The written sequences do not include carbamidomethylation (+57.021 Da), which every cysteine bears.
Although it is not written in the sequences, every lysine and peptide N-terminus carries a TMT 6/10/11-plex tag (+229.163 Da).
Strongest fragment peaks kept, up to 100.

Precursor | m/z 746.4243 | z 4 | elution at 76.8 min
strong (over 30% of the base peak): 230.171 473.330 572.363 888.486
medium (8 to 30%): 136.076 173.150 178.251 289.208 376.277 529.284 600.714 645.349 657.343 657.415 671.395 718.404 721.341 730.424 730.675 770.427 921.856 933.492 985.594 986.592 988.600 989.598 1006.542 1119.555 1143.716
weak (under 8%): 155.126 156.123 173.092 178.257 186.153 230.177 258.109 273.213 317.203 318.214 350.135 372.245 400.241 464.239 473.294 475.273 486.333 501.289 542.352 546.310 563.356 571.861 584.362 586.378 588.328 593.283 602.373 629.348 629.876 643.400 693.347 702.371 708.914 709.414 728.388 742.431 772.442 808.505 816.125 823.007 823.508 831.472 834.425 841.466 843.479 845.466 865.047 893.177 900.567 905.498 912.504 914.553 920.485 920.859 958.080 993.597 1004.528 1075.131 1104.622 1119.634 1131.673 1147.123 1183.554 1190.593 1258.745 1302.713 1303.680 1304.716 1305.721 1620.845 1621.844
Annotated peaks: 376.277 y1; 473.330 y2; 602.373 y3; 1143.716 y6; 572.363 y6^2; 1258.745 y7; 629.876 y7^2; 808.505 y8^2; 865.047 y9^2; 900.567 y10^2; 600.714 y10^3; 958.080 y11^2; 993.597 y12^2; 1075.131 y13^2; 1131.673 y14^2; 317.203 b1; 464.239 b2; 593.283 b3; 721.341 b4; 834.425 b5; 1183.554 b8; 920.485 b12^2; 584.362 y3-H2O; 563.356 y6-H2O^2; 400.241 b2-CH4SO; 529.284 b3-CH4SO; 657.343 b4-CH4SO; 770.427 b5-CH4SO; 933.492 b6-CH4SO; 1004.528 b7-CH4SO; 1119.555 b8-CH4SO; 1190.593 b9-CH4SO; 1303.680 b10-CH4SO; 289.208 a1; 693.347 a4; 730.424 prec-CH4SO^4; 258.109 int(ADA); 350.135 int(YAD); 542.352 int(PSK); 586.378 int(IKD); 657.415 int(DAIK); 671.395 int(PSKE); 136.076 Y immonium; 230.171 whole tag; 730.675 prec-CH4SO^4+i
Likeliest peptide: SM(ox)EQIYADAIKDPSKEPK (confident, 99%)
Modified residues: oxidation on M2
Calculated monoisotopic mass: 2981.6555 Da
Explained intensity: 62%
Precursor neutral mass: 2981.668 Da

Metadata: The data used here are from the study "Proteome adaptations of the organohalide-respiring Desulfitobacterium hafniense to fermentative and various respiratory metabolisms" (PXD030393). Source organism: Desulfitobacterium hafniense DCB-2. Experimental condition: strain: DCB-2; material: cells; extract: OFF-Gel peptide fraction; fraction: 01. The digesting enzyme was trypsin. Data were collected with HCD fragmentation on Orbitrap Fusion Lumos.